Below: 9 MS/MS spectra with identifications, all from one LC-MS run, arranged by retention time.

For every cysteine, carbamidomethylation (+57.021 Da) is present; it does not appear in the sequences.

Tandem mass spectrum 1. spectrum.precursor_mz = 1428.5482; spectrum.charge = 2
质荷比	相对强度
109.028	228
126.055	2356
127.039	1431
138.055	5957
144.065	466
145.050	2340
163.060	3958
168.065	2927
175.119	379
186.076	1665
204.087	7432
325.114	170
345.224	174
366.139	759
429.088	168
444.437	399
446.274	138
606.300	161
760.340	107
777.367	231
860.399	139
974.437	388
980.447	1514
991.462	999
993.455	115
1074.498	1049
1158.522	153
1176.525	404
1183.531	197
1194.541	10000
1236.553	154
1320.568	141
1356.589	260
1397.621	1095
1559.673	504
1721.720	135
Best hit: VDGN(HexNAc2Hex9)CTGLR
Estimated confidence: 90%
Chemical formula: C108H182N16O70S; Error: -2.7 ppm
Matched peaks:
- 138.06: HexNAc fragment
- 144.07: HexNAc fragment
- 168.07: HexNAc-2H2O
- 175.12: y(1)
- 186.08: HexNAc-H2O
- 204.09: HexNAc
- 345.22: y(3)
- 366.14: HexHexNAc
- 446.27: y(4)
- 606.30: y(5)
- 760.34: y(7)-NH3
- 777.37: y(7)
- 991.46: Y0
- 1194.54: Y1
- 1397.62: Y2
- 1559.67: Y3
- 1721.72: Y4

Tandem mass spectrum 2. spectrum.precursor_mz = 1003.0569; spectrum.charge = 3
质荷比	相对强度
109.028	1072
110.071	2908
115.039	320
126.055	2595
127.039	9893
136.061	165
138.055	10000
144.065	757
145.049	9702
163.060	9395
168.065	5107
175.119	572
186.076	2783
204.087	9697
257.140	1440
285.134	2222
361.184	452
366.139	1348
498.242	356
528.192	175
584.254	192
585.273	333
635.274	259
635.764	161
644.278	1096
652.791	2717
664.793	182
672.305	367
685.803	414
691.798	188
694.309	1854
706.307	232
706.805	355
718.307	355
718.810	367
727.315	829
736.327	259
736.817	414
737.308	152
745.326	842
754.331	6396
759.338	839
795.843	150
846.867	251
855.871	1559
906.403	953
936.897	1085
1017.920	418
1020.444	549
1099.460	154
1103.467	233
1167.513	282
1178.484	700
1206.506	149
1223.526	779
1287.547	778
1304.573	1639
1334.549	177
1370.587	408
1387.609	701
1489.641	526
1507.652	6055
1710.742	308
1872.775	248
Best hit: HFN(HexNAc2Hex8)FSSSHGER
Estimated confidence: 90%
Chemical formula: C120H183N21O68; Error: -0.6 ppm
Matched peaks:
- 110.07: imm H
- 138.06: HexNAc fragment
- 144.07: HexNAc fragment
- 168.07: HexNAc-2H2O
- 175.12: y(1)
- 186.08: HexNAc-H2O
- 204.09: HexNAc
- 257.14: a(2)
- 285.13: b(2)
- 361.18: y(3)
- 366.14: HexHexNAc
- 498.24: y(4)
- 528.19: Hex2HexNAc
- 585.27: y(5)
- 652.79: Y0 2+
- 672.31: y(6)
- 754.33: Y1 2+
- 759.34: y(7)
- 855.87: Y2 2+
- 906.40: y(8)
- 936.90: Y3 2+
- 1017.92: Y4 2+
- 1020.44: y(9)
- 1167.51: y(10)
- 1304.57: Y0
- 1507.65: Y1
- 1710.74: Y2
- 1872.78: Y3

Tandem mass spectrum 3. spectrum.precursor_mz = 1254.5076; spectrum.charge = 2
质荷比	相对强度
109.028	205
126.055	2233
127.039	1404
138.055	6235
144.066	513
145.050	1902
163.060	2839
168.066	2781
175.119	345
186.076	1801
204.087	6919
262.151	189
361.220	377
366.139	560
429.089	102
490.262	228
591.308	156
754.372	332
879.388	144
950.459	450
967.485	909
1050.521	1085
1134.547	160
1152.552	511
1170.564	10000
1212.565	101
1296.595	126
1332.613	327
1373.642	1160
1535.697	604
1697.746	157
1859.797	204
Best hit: VN(HexNAc2Hex7)YTEVSR
Estimated confidence: 90%
Chemical formula: C99H162N14O60; Error: -2.0 ppm
Matched peaks:
- 138.06: HexNAc fragment
- 144.07: HexNAc fragment
- 168.07: HexNAc-2H2O
- 175.12: y(1)
- 186.08: HexNAc-H2O
- 204.09: HexNAc
- 262.15: y(2)
- 361.22: y(3)
- 366.14: HexHexNAc
- 490.26: y(4)
- 591.31: y(5)
- 754.37: y(6)
- 967.49: Y0
- 1170.56: Y1
- 1373.64: Y2
- 1535.70: Y3
- 1697.75: Y4
- 1859.80: Y5

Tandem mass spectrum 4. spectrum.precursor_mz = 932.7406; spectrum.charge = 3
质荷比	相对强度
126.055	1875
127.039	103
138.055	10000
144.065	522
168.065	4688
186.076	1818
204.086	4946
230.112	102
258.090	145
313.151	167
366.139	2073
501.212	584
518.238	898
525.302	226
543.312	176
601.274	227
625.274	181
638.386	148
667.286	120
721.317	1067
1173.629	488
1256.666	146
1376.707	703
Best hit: LVTQTIPCN(HexNAc4Hex5)K
Estimated confidence: 90%
Chemical formula: C112H190N18O61S; Error: -1.4 ppm
Matched peaks:
- 138.06: HexNAc fragment
- 144.07: HexNAc fragment
- 168.07: HexNAc-2H2O
- 186.08: HexNAc-H2O
- 204.09: HexNAc
- 230.11: internal TQ
- 258.09: internal PC
- 366.14: HexHexNAc
- 501.21: y(4)-NH3
- 518.24: y(4)
- 525.30: b(5)-H2O
- 543.31: b(5)
- 638.39: b(6)-H2O
- 1173.63: Y0
- 1376.71: Y1

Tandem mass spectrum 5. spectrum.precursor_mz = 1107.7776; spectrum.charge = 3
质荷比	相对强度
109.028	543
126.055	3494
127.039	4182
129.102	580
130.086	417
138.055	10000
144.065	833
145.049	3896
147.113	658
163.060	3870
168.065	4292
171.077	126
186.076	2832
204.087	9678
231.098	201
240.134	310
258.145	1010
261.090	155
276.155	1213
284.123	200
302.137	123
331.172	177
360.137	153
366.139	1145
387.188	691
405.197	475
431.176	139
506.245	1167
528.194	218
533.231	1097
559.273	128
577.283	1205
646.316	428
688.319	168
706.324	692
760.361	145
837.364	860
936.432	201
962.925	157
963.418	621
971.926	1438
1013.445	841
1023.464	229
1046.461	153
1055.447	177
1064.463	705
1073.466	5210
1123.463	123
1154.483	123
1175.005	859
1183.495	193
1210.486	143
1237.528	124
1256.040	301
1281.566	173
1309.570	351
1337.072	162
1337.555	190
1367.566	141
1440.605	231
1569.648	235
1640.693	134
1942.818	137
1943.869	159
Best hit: SSRSDIN(HexNAc2Hex6)CSVMEATEEK
Estimated confidence: 90%
Chemical formula: C127H213N25O73S2; Error: -1.7 ppm
Matched peaks:
- 129.10: y(1)-H2O
- 130.09: y(1)-NH3
- 138.06: HexNAc fragment
- 144.07: HexNAc fragment
- 147.11: y(1)
- 168.07: HexNAc-2H2O
- 186.08: HexNAc-H2O
- 204.09: HexNAc
- 231.10: internal TE
- 258.15: y(2)-H2O
- 261.09: internal ME
- 276.16: y(2)
- 284.12: internal EAT-H2O
- 302.14: internal EAT
- 331.17: b(3)
- 360.14: internal TEE
- 366.14: HexHexNAc
- 387.19: y(3)-H2O
- 405.20: y(3)
- 431.18: internal EATE
- 506.25: y(4)
- 528.19: Hex2HexNAc
- 533.23: b(5)
- 559.27: y(5)-H2O
- 577.28: y(5)
- 646.32: b(6)
- 688.32: y(6)-H2O
- 706.32: y(6)
- 760.36: b(7)
- 837.36: y(7)
- 936.43: y(8)
- 971.93: Y0 2+
- 1023.46: y(9)
- 1073.47: Y1 2+
- 1175.01: Y2 2+
- 1183.50: y(10)
- 1237.53: b(11)
- 1256.04: Y3 2+

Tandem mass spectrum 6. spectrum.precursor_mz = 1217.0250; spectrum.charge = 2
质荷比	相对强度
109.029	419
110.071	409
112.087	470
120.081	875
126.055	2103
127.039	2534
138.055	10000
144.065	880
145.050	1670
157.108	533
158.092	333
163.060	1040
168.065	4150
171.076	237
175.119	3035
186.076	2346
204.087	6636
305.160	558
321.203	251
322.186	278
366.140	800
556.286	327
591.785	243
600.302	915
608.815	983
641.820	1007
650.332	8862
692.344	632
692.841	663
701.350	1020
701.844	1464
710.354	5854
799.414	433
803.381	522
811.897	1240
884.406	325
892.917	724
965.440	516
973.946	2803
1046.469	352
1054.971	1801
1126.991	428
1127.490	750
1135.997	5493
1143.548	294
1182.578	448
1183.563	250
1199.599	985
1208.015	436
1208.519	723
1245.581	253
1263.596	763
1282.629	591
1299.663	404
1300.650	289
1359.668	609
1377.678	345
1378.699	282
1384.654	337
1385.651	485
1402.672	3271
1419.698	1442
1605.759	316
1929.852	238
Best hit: RFN(HexNAc2Hex5)GSVSFFR
Estimated confidence: 90%
Chemical formula: C102H157N19O49; Error: -0.9 ppm
Matched peaks:
- 112.09: imm R-NH3
- 120.08: imm F
- 138.06: HexNAc fragment
- 144.07: HexNAc fragment
- 157.11: y(1)-H2O
- 158.09: y(1)-NH3
- 168.07: HexNAc-2H2O
- 175.12: y(1)
- 186.08: HexNAc-H2O
- 204.09: HexNAc
- 305.16: y(2)-NH3
- 322.19: y(2)
- 366.14: HexHexNAc
- 556.29: y(4)
- 608.82: Y0 2+
- 710.35: Y1 2+
- 799.41: y(7)
- 811.90: Y2 2+
- 892.92: Y3 2+
- 973.95: Y4 2+
- 1054.97: Y5 2+
- 1419.70: Y1

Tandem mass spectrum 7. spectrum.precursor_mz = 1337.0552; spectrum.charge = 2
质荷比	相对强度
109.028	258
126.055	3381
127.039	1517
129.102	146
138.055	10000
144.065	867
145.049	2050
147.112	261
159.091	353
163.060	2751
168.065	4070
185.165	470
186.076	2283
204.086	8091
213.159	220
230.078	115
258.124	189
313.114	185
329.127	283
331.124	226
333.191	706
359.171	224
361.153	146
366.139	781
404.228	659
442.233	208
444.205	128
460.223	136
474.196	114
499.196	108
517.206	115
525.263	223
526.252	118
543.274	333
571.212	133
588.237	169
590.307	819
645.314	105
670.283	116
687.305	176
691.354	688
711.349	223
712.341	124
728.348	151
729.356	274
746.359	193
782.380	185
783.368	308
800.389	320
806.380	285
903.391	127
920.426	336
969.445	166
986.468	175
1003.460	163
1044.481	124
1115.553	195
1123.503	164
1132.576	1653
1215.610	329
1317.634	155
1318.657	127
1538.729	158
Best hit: VIN(HexNAc2Hex7)DTWAWK
Estimated confidence: 90%
Chemical formula: C112H173N15O59; Error: -1.5 ppm
Matched peaks:
- 129.10: y(1)-H2O
- 138.06: HexNAc fragment
- 144.07: HexNAc fragment
- 147.11: y(1)
- 159.09: imm W
- 168.07: HexNAc-2H2O
- 185.17: a(2)
- 186.08: HexNAc-H2O
- 204.09: HexNAc
- 213.16: b(2)
- 230.08: internal ND
- 258.12: internal WA
- 313.11: internal NDT-H2O
- 331.12: internal NDT
- 333.19: y(2)
- 359.17: internal TWA
- 366.14: HexHexNAc
- 404.23: y(3)
- 442.23: b(4)
- 444.21: internal WAW
- 474.20: internal DTWA
- 517.21: internal NDTW
- 525.26: b(5)-H2O
- 526.25: b(5)-NH3
- 543.27: b(5)
- 590.31: y(4)
- 691.35: y(5)
- 711.35: b(6)-H2O
- 729.36: b(6)
- 782.38: b(7)-H2O
- 783.37: b(7)-NH3
- 800.39: b(7)
- 806.38: y(6)
- 903.39: y(7)-NH3
- 920.43: y(7)
- 969.45: b(8)-NH3
- 986.47: b(8)
- 1132.58: Y0
- 1538.73: Y2

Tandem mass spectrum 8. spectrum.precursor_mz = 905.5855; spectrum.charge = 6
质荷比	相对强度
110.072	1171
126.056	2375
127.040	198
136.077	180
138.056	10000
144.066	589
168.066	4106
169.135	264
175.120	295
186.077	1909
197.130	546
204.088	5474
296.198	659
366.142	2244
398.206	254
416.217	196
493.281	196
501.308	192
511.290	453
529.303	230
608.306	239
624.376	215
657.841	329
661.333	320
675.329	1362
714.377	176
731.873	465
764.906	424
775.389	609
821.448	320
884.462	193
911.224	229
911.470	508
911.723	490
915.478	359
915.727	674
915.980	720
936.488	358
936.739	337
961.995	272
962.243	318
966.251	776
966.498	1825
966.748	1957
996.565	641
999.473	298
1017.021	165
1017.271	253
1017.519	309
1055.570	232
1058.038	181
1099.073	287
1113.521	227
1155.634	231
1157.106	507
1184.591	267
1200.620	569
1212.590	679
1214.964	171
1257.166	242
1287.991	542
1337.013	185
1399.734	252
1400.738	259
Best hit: IRDQELEDNVHISPNGSIITIVGTRPSNHGAYR carrying about 1769 Da of N-glycan of unsettled composition, taking the precursor as the M+1 isotope peak
Estimated confidence: 90%
Matched peaks:
- 110.07: imm H
- 136.08: imm Y
- 138.06: HexNAc fragment
- 144.07: HexNAc fragment
- 168.07: HexNAc-2H2O
- 175.12: y(1)
- 186.08: HexNAc-H2O
- 204.09: HexNAc
- 366.14: HexHexNAc
- 608.31: y(11) 2+
- 657.84: y(12) 2+
- 675.33: b(11) 2+
- 714.38: y(13) 2+
- 731.87: b(12) 2+
- 764.91: y(14) 2+
- 775.39: b(13) 2+
- 821.45: y(15) 2+
- 915.48: Y0 4+
- 915.73: Y0 4+ isotope
- 915.98: Y0 4+ 2nd isotope
- 966.25: Y1 4+
- 966.50: Y1 4+ isotope
- 966.75: Y1 4+ 2nd isotope
- 999.47: b(8)
- 1017.02: Y2 4+
- 1017.27: Y2 4+ isotope
- 1017.52: Y2 4+ 2nd isotope
- 1055.57: y(20) 2+
- 1099.07: y(21) 2+
- 1113.52: b(9)
- 1155.63: y(22) 2+
- 1184.59: a(10)
- 1212.59: b(10)
- 1287.99: Y1 3+

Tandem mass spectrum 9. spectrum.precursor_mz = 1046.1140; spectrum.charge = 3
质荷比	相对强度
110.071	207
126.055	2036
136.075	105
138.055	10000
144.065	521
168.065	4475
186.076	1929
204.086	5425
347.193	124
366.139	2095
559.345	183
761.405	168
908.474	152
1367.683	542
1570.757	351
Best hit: NMTLFSDLVAEK with an N-glycan of about 1769 Da, composition not settled
Estimated confidence: 90%
Matched peaks:
- 138.06: HexNAc fragment
- 144.07: HexNAc fragment
- 168.07: HexNAc-2H2O
- 186.08: HexNAc-H2O
- 204.09: HexNAc
- 347.19: y(3)
- 366.14: HexHexNAc
- 559.35: y(5)
- 761.41: y(7)
- 908.47: y(8)
- 1367.68: Y0
- 1570.76: Y1

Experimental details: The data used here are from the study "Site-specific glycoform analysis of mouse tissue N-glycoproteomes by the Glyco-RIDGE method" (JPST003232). This one is from Mus musculus. Sample conditions: material: spleen. The digestion used trypsin. Analysis was carried out on LTQ Orbitrap Velos.